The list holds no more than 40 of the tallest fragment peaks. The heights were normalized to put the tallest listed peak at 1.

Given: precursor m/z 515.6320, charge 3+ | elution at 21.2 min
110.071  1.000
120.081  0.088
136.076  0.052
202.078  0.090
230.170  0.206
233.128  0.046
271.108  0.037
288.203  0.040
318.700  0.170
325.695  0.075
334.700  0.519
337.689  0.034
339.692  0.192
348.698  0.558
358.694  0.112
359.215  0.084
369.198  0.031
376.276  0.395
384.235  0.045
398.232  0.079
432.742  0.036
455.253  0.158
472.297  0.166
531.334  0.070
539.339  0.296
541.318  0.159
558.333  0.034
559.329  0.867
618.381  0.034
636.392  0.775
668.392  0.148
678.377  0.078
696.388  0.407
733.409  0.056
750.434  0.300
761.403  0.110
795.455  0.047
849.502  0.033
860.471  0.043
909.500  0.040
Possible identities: {"[+229.1629]-ELSHVNPYK[+229.1629]": "near certain, 99%"}
Mods: a TMT 6/10/11-plex tag on the N-terminus and a TMT 6/10/11-plex tag on K9; Observed mass: 1543.874 Da; Order not shown by the fragments: none
Explained peaks: 110.071 = H immonium; 136.076 = Y immonium; 230.170 = intact tag; 318.700 = y3++; 339.692 = b4-H2O++; 348.698 = b4++; 359.215 = b1; 376.276 = y1; 398.232 = b5++; 455.253 = b6++; 472.297 = b2; 531.334 = a3; 539.339 = y2; 541.318 = b3-H2O; 559.329 = b3; 618.381 = y3-H2O; 636.392 = y3; 668.392 = a4; 678.377 = b4-H2O; 696.388 = b4; 733.409 = y4-NH3; 750.434 = y4; 795.455 = b5; 849.502 = y5; 909.500 = b6

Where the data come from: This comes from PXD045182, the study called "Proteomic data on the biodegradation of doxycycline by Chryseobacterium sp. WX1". Material from Chryseobacterium sp. P567 was analysed. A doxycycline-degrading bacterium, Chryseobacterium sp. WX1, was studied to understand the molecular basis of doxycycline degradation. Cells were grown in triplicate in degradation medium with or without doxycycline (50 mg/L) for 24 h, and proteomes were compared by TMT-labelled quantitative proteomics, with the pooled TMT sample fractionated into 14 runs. Sample conditions: strain: WX1; material: cells; time: 24 h; medium: doxycycline degradation medium. The protein sample was treated with trypsin for digestion. Acquired on Orbitrap Exploris 480 with HCD.